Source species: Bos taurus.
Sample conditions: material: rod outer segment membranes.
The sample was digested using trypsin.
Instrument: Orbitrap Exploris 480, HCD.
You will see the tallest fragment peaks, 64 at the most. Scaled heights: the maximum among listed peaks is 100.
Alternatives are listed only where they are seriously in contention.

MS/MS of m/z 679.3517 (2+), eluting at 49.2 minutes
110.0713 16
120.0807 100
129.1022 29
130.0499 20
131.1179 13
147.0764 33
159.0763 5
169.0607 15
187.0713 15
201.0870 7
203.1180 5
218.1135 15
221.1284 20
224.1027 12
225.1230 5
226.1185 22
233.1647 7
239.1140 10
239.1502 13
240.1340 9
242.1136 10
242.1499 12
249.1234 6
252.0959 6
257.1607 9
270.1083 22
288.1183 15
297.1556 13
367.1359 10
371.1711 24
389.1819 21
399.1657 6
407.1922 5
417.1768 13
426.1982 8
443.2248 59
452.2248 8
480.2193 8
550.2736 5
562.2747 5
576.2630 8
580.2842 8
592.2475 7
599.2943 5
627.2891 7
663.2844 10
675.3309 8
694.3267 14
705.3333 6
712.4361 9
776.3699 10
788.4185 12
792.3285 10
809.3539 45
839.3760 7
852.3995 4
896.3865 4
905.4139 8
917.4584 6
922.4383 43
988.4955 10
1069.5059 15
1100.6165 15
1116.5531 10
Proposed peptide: LQQAELVNEADK
Conf.: 90%
Runners-up: none
PTMs: none | Matched intensity: 11% | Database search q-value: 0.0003 | Protein: Aminopeptidase N (ANPEP, P79098) | Specificity: one end was not made by the enzyme | Order taken from the database: L1-Q2, N8-K12
Peak labels: {"129.1022": "y1-H2O", "242.1499": "b2", "788.4185": "y7", "988.4955": "y9", "1116.5531": "y10", "576.2630": "y5", "675.3309": "y6", "917.4584": "y8", "225.1230": "b2-NH3"}